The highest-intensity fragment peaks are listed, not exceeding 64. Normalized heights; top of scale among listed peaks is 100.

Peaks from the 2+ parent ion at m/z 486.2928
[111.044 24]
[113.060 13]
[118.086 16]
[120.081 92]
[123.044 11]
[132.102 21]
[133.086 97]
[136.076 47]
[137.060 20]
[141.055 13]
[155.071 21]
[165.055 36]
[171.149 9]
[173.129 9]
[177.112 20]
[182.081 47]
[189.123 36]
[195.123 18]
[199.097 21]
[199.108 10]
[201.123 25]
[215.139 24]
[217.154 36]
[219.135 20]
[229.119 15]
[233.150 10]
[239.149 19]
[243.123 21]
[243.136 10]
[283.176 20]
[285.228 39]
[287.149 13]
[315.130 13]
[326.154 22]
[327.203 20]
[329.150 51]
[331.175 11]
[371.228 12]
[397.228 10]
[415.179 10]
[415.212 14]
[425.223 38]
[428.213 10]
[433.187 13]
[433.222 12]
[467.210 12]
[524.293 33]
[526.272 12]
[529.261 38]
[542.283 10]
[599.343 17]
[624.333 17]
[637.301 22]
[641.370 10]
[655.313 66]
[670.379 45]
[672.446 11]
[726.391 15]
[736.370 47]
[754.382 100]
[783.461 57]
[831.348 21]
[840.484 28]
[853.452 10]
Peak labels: 132.102 is y1 +I, 189.123 is y2 +G, 599.343 is b5, 670.379 is b6 +A, 783.461 is b7 +L, 840.484 is b8 +G
Suggested sequence: KEVELALGI, 75% / none of these, 25%
Measured neutral mass: 970.571 Da

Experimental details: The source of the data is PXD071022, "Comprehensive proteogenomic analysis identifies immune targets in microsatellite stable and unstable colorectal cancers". The sample was obtained from Homo sapiens. Recorded for this sample: material: primary tumor tissue (large intestine); clinical group: mucinous adenocarcinoma; extract: HLA class I peptides (W6/32 immunoprecipitation). The spectra come from peptides that were not subjected to protease digestion. Instrument of acquisition: Orbitrap Ascend.